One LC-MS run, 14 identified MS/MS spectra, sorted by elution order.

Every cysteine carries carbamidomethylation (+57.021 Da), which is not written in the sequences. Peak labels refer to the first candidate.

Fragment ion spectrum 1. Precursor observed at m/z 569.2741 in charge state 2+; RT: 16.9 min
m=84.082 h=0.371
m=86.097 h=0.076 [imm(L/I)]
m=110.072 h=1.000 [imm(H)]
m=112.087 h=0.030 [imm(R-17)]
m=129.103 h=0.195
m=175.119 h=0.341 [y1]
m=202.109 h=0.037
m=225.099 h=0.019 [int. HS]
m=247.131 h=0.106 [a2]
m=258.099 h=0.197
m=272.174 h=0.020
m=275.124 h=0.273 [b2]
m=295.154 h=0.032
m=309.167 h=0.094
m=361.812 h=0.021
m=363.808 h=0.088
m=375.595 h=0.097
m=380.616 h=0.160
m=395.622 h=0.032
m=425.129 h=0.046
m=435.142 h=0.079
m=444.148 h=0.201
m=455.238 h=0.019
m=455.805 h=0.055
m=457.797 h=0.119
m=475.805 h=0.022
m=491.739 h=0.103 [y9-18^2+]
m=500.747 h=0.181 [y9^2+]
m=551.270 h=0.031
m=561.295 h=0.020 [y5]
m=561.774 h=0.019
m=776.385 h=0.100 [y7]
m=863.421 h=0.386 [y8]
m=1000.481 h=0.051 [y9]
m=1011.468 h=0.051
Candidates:
1. HHSNTGSLER, probability 0.99

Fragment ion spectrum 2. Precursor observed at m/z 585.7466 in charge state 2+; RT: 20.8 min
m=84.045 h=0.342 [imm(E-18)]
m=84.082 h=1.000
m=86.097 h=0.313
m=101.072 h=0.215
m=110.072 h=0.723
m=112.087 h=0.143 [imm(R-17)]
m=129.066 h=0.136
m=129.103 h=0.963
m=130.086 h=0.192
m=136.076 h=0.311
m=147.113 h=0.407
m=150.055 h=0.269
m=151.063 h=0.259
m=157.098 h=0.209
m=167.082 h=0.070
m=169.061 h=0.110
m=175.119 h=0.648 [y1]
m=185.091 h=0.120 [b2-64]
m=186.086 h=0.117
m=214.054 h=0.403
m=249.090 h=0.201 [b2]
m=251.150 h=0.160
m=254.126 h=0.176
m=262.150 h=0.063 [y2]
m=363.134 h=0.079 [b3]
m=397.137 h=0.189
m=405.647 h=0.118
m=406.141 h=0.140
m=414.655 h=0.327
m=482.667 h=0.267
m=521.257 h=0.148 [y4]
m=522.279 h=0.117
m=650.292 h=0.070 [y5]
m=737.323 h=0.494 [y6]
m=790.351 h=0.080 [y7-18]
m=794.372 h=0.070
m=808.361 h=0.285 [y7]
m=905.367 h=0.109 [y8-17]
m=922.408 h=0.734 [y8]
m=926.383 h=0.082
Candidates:
1. TM[Oxidation]NASECVSR, probability 0.99

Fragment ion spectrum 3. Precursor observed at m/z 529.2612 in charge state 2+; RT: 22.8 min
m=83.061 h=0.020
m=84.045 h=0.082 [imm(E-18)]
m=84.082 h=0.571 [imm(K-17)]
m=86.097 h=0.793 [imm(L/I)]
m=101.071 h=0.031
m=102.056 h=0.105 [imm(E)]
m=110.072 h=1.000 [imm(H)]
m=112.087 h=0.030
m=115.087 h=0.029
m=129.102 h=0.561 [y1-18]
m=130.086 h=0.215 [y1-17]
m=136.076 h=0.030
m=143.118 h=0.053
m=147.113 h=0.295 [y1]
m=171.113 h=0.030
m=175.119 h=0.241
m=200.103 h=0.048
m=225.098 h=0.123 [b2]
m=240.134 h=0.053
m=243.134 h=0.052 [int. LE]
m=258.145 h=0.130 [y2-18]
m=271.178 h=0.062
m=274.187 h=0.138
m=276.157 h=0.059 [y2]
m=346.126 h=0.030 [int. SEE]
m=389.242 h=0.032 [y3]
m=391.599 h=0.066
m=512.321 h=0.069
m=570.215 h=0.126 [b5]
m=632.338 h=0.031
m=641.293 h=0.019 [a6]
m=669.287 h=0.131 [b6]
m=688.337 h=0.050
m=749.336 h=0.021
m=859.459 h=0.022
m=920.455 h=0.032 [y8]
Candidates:
1. HSSEEVLEK, probability 0.99

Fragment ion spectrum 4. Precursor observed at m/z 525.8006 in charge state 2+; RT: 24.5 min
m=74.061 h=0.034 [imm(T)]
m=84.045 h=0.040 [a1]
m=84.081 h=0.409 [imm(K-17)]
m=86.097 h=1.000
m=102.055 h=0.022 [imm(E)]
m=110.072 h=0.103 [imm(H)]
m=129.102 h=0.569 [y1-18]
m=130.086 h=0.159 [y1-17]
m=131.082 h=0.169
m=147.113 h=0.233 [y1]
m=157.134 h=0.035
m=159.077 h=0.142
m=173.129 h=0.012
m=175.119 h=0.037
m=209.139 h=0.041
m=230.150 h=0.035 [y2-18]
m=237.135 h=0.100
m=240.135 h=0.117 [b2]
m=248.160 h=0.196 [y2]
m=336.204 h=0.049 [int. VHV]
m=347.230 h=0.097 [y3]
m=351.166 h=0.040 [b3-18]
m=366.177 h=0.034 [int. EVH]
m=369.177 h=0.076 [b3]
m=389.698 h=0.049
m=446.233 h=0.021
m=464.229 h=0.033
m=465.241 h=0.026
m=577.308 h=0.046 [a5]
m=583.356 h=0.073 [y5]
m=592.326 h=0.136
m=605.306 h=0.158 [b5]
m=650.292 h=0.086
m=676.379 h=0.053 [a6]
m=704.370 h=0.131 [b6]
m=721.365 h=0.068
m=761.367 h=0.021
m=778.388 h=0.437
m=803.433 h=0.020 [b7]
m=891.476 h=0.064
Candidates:
1. [Gln->pyro-Glu]-QKEVHVVTK, probability 0.99
Probably mixed in: SAIGEGMTRK [z=2] - b2 159.077, y5 592.326, y6 721.365, y7 778.388, y8 891.476

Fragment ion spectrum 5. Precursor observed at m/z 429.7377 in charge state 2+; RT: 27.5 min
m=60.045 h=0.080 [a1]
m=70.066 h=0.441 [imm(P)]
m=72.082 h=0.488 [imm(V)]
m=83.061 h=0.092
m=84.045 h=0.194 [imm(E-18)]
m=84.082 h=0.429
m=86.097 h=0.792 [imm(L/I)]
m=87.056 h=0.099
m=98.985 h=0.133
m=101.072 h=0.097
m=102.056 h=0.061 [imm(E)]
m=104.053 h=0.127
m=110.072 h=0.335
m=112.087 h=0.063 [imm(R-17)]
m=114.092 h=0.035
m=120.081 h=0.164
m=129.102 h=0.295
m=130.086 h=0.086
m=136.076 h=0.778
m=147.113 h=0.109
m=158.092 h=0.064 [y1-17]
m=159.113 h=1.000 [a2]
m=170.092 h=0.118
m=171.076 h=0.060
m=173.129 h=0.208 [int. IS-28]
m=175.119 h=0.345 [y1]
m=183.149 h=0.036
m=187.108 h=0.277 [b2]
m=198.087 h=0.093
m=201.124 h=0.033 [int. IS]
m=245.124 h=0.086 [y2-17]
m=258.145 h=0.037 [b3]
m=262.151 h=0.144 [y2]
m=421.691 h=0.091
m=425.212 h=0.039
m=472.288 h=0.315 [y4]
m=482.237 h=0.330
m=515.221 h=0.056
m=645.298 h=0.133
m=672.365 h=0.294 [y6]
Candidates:
1. SVAEPISR, probability 0.98

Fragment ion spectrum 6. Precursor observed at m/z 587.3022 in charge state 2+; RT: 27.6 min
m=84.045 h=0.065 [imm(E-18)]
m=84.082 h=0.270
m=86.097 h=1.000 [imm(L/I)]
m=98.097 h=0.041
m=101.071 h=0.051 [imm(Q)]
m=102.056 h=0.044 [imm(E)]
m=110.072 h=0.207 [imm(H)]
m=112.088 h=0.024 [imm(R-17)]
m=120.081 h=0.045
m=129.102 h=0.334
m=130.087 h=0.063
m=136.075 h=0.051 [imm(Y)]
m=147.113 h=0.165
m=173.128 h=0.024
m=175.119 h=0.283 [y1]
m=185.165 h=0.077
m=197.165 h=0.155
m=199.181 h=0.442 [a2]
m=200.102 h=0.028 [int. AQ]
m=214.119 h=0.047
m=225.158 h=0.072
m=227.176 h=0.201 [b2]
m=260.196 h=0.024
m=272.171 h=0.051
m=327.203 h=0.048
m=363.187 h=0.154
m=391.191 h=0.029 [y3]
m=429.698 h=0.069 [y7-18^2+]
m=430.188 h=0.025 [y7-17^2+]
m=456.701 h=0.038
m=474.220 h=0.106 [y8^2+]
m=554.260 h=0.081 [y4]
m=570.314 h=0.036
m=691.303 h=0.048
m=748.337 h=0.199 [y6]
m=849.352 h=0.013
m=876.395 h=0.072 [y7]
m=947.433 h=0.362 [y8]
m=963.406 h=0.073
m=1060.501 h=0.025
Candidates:
1. IIAQGHYSER, probability 0.99

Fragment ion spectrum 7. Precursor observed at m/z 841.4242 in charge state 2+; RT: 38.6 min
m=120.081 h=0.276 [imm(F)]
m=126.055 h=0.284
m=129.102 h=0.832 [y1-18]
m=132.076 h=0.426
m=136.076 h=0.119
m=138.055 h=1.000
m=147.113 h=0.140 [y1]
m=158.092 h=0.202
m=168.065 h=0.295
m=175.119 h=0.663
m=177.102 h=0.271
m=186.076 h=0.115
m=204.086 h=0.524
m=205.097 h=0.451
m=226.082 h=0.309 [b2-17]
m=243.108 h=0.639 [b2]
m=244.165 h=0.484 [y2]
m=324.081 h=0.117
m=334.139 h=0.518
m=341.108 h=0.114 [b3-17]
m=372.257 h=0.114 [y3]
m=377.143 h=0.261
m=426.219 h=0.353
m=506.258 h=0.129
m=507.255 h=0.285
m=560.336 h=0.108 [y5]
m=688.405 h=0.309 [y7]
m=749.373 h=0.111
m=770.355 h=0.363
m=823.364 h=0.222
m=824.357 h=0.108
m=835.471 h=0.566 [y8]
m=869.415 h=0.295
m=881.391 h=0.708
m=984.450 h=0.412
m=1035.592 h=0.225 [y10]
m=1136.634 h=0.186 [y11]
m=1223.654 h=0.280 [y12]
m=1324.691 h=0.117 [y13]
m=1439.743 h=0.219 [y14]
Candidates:
1. NQDTSTSIFGASTKPK, probability 0.99

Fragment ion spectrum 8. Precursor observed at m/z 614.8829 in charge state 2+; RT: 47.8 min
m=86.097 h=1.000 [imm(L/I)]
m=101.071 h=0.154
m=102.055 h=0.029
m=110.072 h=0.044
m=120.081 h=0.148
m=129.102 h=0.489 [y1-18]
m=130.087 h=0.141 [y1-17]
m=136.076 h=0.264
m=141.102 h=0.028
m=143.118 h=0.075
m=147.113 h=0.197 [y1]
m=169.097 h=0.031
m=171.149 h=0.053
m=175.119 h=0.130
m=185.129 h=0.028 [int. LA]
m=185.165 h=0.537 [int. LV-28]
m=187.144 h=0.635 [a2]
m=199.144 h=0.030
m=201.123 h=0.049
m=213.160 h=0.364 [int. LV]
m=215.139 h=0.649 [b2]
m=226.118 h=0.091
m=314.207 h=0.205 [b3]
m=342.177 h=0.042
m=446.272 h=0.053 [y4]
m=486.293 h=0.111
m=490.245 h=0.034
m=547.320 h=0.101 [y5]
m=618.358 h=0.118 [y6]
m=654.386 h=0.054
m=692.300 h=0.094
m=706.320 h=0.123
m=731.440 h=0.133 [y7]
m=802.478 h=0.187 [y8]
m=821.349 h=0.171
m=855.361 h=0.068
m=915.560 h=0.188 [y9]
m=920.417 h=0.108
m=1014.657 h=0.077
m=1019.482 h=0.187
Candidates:
1. TLVLALATGNKK, probability 0.99

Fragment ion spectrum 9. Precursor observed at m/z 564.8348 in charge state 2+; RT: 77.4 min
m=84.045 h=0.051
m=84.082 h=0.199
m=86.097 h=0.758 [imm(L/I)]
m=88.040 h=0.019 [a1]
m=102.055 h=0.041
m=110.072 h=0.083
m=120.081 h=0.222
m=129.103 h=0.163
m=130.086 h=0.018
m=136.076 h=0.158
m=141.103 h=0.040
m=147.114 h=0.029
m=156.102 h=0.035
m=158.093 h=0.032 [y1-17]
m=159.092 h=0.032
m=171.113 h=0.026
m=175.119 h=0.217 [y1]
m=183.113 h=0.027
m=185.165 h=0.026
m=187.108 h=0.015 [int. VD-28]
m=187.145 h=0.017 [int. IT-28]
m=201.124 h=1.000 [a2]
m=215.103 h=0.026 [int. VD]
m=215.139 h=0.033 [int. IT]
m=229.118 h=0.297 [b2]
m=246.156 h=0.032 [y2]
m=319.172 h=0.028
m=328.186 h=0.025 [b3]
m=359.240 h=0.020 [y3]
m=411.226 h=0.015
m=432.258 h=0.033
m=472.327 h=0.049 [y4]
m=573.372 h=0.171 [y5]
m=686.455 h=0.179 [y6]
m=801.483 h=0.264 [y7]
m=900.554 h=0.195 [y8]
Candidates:
1. DIVDITLIAR, probability 0.99

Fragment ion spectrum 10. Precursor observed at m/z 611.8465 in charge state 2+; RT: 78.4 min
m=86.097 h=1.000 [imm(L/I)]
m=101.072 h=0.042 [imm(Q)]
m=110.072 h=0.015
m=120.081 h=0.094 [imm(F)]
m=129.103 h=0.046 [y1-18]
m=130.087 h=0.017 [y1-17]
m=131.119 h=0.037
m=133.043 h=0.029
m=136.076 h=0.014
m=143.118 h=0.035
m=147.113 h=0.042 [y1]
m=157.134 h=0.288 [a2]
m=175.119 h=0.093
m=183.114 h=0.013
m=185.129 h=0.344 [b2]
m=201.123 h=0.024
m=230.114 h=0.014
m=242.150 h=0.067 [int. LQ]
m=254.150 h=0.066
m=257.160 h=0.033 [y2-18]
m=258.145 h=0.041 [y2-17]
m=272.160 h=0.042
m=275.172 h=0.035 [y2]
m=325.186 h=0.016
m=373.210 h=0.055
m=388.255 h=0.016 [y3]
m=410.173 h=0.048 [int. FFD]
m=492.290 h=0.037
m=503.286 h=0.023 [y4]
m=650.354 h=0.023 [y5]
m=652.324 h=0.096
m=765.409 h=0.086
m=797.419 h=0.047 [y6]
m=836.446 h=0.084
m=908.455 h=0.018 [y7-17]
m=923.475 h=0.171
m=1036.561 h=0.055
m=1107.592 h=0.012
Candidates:
1. LALQFFDIQK, probability 0.99

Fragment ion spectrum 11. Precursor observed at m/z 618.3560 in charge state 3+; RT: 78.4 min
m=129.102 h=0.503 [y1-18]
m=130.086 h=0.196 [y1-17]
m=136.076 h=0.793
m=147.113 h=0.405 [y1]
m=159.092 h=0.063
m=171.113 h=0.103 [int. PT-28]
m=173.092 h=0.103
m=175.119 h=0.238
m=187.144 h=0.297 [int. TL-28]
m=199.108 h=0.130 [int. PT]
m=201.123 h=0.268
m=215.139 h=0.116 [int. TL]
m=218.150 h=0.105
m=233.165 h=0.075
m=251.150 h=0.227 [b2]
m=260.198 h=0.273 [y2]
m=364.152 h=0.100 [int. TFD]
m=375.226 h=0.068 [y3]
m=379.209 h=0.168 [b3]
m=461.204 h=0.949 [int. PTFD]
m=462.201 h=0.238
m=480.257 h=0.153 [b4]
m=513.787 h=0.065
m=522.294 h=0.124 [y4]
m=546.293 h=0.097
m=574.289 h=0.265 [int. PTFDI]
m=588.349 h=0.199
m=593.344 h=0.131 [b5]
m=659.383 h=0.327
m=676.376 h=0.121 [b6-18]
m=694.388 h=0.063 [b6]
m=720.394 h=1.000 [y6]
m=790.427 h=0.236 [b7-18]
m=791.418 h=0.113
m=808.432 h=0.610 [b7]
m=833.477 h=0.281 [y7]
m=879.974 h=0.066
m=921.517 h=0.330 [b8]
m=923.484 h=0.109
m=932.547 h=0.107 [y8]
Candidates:
1. LHQTLTNIVIPTFDIK, probability 0.99

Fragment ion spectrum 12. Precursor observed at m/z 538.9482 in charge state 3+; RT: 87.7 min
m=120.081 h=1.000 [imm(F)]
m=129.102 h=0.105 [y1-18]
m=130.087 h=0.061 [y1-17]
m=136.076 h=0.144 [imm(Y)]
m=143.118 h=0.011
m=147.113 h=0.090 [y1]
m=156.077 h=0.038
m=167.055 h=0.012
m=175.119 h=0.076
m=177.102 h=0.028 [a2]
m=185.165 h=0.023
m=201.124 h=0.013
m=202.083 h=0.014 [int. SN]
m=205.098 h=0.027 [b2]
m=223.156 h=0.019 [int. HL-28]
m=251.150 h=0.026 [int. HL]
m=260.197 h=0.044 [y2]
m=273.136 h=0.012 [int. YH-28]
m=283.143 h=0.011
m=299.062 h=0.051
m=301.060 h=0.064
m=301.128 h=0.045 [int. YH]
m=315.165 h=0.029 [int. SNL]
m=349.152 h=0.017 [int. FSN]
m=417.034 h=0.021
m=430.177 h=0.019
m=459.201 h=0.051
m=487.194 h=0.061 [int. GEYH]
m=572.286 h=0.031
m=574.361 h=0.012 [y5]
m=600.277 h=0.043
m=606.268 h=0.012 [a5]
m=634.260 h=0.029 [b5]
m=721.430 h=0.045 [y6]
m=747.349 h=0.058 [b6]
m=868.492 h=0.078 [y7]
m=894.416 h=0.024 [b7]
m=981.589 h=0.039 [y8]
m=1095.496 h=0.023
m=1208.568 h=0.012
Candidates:
1. FGEYHLFFSNLLK, probability 0.99

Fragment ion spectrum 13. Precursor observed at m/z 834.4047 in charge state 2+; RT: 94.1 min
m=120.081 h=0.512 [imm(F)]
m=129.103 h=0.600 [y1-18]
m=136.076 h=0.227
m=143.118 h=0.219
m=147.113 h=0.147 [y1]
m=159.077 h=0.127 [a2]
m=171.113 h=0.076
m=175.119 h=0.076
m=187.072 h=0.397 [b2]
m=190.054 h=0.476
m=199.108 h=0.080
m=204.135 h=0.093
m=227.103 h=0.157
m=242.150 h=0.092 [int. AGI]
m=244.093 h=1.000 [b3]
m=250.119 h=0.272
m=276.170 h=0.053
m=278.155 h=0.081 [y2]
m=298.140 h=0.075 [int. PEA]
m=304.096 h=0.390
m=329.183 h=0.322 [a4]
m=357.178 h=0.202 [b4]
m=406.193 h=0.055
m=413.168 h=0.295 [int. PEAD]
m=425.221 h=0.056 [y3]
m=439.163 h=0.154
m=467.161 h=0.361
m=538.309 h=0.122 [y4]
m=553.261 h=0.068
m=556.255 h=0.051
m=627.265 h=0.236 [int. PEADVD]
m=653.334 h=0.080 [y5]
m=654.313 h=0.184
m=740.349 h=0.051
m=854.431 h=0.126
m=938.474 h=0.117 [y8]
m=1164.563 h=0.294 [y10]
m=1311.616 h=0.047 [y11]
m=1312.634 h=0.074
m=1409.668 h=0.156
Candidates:
1. DAGIFPEADVDLFMK, probability 0.99

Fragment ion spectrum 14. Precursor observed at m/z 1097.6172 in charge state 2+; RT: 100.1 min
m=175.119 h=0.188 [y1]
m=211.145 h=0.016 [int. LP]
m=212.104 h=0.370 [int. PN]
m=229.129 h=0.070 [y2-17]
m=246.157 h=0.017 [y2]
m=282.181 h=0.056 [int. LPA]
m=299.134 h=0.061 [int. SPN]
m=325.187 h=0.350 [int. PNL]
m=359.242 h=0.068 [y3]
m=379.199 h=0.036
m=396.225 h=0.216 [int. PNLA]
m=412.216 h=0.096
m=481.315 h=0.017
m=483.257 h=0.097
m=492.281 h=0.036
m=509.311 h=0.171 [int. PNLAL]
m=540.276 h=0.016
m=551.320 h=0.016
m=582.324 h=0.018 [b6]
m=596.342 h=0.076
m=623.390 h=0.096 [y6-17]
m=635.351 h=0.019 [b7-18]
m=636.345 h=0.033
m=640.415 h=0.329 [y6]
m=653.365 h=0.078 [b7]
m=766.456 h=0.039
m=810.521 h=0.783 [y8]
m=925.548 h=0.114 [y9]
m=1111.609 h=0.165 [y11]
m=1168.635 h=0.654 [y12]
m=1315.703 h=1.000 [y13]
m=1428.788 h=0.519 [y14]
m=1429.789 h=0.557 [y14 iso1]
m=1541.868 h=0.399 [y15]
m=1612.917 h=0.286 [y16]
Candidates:
1. GISPNLALIFGGEDGLPAILAR, probability 0.99

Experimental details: The sample was obtained from Arabidopsis thaliana. The study sought candidate interactors of post-Golgi Rab GTPases in Arabidopsis roots. GFP-tagged RAB-A5c, RAB-A2a and RAB-G3f were pulled down with anti-GFP beads from crosslinked microsomes, with untagged wild-type Col-0 plants as control, about three replicates per line. Interactor lists were ranked by comparing the proteomes. The sample: strain: Col-0; material: roots; treatment: naphthyl acetic acid; dose: 5 µM; time: 3 days after treatment (17 days growth); medium: 0.3x Murashige and Skoog, 1% sucrose, liquid; extract: anti-GFP co-immunoprecipitation of crosslinked microsomes. The protein sample was treated with trypsin for digestion. Mass spectrometer used: Q Exactive.